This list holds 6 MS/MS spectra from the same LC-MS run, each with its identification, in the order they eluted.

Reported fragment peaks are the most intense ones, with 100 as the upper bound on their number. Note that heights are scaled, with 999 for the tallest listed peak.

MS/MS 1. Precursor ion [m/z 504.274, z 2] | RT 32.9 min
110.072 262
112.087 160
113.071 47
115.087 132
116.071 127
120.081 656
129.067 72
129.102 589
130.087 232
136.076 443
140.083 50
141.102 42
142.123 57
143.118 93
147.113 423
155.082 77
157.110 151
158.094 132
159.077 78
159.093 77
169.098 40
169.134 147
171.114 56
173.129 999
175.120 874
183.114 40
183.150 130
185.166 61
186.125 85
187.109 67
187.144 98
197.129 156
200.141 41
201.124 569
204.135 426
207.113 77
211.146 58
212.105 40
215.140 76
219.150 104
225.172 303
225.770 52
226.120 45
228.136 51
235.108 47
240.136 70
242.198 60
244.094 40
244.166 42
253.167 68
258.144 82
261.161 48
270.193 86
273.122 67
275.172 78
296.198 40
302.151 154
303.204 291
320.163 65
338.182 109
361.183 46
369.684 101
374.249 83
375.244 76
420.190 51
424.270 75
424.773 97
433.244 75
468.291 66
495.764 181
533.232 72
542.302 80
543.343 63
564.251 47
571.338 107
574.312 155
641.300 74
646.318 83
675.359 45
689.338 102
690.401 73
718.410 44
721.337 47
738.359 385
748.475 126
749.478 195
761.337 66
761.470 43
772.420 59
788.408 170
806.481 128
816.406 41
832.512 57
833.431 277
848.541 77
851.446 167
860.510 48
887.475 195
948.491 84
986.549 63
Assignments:
ion	m/z
y1	175.120
y5	641.300
y6	738.359
y6^2	369.684
y7	851.446
b2	270.193
b4	424.270
b5	571.338
b6	718.410
b7	833.431
y1-H2O	157.110
y1-NH3	158.094
y2-NH3	273.122
y3-NH3	420.190
y6-NH3	721.337
b2-NH3	253.167
b7-NH3	816.406
a2	242.198
a5	543.343
precursor-NH3^2	495.764
internal PGF	302.151
internal PGFFD	564.251
Imm-R-NH3	112.087
Imm-F	120.081
Best hit: RLPGFFDR 0.99
Modified residues: none | Calculated mass: 1006.5348 Da | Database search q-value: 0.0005 | Measured neutral mass: 1006.533 Da

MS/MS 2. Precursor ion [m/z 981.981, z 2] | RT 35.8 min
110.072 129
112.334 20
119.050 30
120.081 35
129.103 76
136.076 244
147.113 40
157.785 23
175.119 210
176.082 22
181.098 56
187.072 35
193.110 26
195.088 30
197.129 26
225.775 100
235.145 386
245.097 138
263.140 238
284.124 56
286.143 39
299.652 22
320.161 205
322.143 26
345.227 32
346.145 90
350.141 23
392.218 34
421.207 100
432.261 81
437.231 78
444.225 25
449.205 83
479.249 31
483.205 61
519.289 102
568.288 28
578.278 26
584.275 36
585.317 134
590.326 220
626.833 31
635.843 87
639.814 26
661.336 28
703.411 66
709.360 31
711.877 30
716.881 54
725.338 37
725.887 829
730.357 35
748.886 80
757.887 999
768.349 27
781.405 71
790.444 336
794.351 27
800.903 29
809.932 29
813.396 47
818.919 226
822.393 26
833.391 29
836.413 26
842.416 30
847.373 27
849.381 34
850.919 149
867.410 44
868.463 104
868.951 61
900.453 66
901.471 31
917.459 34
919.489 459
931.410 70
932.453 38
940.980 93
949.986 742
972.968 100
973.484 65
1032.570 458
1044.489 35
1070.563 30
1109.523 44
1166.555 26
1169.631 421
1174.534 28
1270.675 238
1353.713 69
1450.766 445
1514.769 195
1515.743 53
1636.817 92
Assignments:
ion	m/z
y1	175.119
y3	345.227
y4	432.261
y5	519.289
y6	590.326
y7	703.411
y8	790.444
y9	919.489
y10	1032.570
y11	1169.631
y11^2	585.317
y12	1270.675
y12^2	635.843
y13^2	709.360
y14	1514.769
y14^2	757.887
y16^2	850.919
y17^2	900.453
b2	263.140
b3	320.161
b4	449.205
b9	1044.489
y9-H2O	901.471
y12-H2O^2	626.833
y13-CH4SO	1353.713
y14-CH4SO	1450.766
y14-CH4SO^2	725.887
y14-H2O^2	748.886
y15-H2O^2	813.396
y16-CH4SO^2	818.919
b10-CH4SO	1109.523
a2	235.145
a4	421.207
precursor-CH4SO^2	949.986
internal GE	187.072
internal PM(+15.99)	245.097
internal GEP	284.124
internal VGE	286.143
internal PM(+15.99)T	346.145
internal PM(+15.99)TH	483.205
Imm-H	110.072
Imm-Y	136.076
Best hit: YVGEPM(+15.99)THLESIASSAVR 0.99
Modified residues: oxidation on M6 | Calculated mass: 1961.9517 Da | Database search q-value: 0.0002 | Measured neutral mass: 1961.947 Da

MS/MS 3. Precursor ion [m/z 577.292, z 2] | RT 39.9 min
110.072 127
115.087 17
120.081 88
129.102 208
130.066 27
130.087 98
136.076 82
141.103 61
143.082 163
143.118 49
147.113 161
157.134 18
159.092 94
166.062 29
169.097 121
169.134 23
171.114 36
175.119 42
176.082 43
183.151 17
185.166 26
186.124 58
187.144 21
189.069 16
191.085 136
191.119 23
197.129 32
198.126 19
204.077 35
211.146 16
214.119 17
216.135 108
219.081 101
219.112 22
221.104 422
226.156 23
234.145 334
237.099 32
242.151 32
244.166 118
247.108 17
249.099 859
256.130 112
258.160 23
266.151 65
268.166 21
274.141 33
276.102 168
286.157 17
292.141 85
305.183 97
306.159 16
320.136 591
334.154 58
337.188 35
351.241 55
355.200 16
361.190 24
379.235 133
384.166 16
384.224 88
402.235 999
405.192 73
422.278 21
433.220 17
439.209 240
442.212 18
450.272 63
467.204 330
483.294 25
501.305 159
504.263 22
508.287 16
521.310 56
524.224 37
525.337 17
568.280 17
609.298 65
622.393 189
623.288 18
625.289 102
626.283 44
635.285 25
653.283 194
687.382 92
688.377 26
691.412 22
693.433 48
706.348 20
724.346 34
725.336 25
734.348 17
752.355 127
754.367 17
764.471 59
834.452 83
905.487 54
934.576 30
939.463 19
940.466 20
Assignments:
ion	m/z
y1	147.113
y2	234.145
y3	305.183
y4	402.235
y5	501.305
y6	687.382
y7	834.452
y8	905.487
b2	249.099
b3	320.136
b4	467.204
b5	653.283
b6	752.355
y1-H2O	129.102
y1-NH3	130.087
y2-H2O	216.135
y4-H2O	384.224
y5-H2O	483.294
y5-H2O^2	242.151
b6-H2O	734.348
a2	221.104
a3	292.141
a4	439.209
a5	625.289
internal PA-CO	141.103
internal PA	169.097
internal VP-CO	169.134
internal AF-CO	191.119
internal VP	197.129
internal AF	219.112
internal PAS	256.130
internal WV-CO	258.160
internal VPA	268.166
internal WV	286.157
internal FW-CO	306.159
internal FW	334.154
internal VPAS	355.200
internal AFW	405.192
internal AFWV	504.263
Imm-H	110.072
Imm-F	120.081
Imm-W	159.092
Best hit: (-17.03)-QHAFWVPASK 0.99
Modified residues: cyclisation to pyroglutamate on the N-terminus | Calculated mass: 1152.5716 Da | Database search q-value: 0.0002 | Measured neutral mass: 1152.569 Da
Probably co-isolated: SMGLAAPPAIPK, 2+, precursor 576.82. Ions: b2 219.081, y2 244.166, b3 276.102, y5 525.337, y6 622.393, y7 693.433, y8 764.471, y10 934.576

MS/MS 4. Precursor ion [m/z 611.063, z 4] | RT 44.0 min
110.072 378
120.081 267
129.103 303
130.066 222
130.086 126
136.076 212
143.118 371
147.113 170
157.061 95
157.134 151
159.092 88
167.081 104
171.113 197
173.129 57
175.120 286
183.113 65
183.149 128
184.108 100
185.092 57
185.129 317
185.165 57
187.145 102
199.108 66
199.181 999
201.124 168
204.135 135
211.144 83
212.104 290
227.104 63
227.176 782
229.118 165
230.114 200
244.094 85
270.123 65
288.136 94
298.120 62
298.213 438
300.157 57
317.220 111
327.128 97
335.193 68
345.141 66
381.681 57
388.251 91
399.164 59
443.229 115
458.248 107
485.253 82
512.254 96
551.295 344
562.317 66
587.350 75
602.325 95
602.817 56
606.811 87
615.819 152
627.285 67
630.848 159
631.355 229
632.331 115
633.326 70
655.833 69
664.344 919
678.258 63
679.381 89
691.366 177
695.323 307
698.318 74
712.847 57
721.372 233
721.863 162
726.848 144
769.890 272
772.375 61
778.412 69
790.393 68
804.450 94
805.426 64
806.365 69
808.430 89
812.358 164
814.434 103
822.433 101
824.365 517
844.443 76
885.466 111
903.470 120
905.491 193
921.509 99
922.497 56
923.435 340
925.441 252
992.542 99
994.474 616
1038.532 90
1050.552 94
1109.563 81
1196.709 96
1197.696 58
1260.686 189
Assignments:
ion	m/z
y1	175.120
y5	587.350
y8^2	458.248
y9^2	551.295
y10^2	615.819
y11^2	664.344
y11^3	443.229
y12^2	721.372
y13^2	769.890
b4	485.253
b5	632.331
b8	903.470
y11-NH3^2	655.833
y12-NH3^2	712.847
y18-H2O^2	1038.532
b7-H2O	814.434
b8-H2O	885.466
precursor-NH3^4	606.811
internal EAV	300.157
Imm-H	110.072
Imm-F	120.081
Imm-Y	136.076
Imm-W	159.092
Best hit: LYAHFVTAPNPEWGRDEAVLR 0.99
Modified residues: none | Calculated mass: 2440.2288 Da | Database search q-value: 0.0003 | Measured neutral mass: 2440.223 Da

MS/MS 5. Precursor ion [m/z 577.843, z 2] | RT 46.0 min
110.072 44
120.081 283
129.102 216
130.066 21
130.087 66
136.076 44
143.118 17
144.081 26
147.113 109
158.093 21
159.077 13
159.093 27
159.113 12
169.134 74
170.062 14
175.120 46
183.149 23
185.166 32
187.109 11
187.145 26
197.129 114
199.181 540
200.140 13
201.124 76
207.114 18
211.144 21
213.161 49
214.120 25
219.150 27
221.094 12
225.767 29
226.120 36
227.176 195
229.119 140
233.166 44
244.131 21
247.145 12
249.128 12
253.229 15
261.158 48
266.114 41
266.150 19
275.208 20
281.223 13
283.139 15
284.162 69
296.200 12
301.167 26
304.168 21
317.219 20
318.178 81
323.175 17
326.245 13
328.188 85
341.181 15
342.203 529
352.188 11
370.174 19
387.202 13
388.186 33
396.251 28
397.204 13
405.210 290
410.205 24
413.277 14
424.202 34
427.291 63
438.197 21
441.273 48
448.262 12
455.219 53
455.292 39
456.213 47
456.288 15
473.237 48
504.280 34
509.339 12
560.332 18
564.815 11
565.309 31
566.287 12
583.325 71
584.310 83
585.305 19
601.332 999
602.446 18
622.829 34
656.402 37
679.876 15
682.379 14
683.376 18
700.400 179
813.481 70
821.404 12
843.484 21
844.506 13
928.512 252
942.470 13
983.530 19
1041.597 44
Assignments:
ion	m/z
y1	147.113
y2	261.158
y3	318.178
y4	405.210
y5	504.280
y6	601.332
y6^2	301.167
y7	700.400
y8	813.481
y9	928.512
y10	1041.597
b2	227.176
b3	342.203
b4	455.292
y1-H2O	129.102
y1-NH3	130.087
y2-NH3	244.131
y4-H2O	387.202
y4-NH3	388.186
y6-H2O	583.325
y6-NH3	584.310
y7-NH3	683.376
a2	199.181
a4	427.291
internal VS-CO	159.113
internal VP-CO	169.134
internal LV-CO	185.166
internal VS	187.109
internal VP	197.129
internal LD-CO	201.124
internal LV	213.161
internal LD	229.119
internal PVS-H2O	266.150
internal PVS	284.162
internal VPV	296.200
internal DLV	328.188
internal PVSG	341.181
internal LDLV	441.273
Best hit: LLDLVPVSGNK 0.99
Modified residues: none | Calculated mass: 1153.6707 Da | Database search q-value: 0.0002 | Measured neutral mass: 1153.671 Da

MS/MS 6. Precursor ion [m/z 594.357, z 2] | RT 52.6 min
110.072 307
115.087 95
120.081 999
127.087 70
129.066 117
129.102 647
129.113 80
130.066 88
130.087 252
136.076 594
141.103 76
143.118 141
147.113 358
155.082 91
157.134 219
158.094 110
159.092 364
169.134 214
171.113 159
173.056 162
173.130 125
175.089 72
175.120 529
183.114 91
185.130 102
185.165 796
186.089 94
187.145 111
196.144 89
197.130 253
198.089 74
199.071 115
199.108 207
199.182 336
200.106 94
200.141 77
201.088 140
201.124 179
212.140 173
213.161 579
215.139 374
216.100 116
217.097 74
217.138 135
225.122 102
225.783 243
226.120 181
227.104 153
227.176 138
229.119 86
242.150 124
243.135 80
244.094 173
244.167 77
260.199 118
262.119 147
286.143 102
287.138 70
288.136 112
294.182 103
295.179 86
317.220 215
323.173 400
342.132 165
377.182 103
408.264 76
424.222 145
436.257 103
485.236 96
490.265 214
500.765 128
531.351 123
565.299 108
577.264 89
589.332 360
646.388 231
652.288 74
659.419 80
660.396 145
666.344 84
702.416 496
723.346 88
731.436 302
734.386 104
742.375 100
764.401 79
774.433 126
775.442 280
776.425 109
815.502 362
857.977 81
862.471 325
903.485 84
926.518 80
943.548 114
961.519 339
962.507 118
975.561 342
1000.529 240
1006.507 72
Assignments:
ion	m/z
y1	147.113
y2	260.199
y3	317.220
y5	531.351
y6	660.396
y7	731.436
y8	862.471
y9	975.561
b2	213.161
y1-H2O	129.102
y1-NH3	130.087
a2	185.165
Best hit: VLLMAETIGLK 0.99
Modified residues: none | Calculated mass: 1186.6995 Da | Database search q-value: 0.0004 | Measured neutral mass: 1186.699 Da

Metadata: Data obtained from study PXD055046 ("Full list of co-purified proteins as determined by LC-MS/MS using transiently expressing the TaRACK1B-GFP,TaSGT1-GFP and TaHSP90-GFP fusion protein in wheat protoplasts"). Organism(s): Triticum aestivum. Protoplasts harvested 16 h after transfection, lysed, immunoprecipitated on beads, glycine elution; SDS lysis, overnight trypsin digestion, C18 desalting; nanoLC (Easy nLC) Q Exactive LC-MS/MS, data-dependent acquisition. Sample details: material: protoplasts; genotype: transient expression of TaSGT1-GFP; treatment: bait TaSGT1-GFP; time: 16 h after transfection; extract: immunoprecipitation eluate. The enzyme used for digestion was trypsin. Peptides were fragmented with HCD.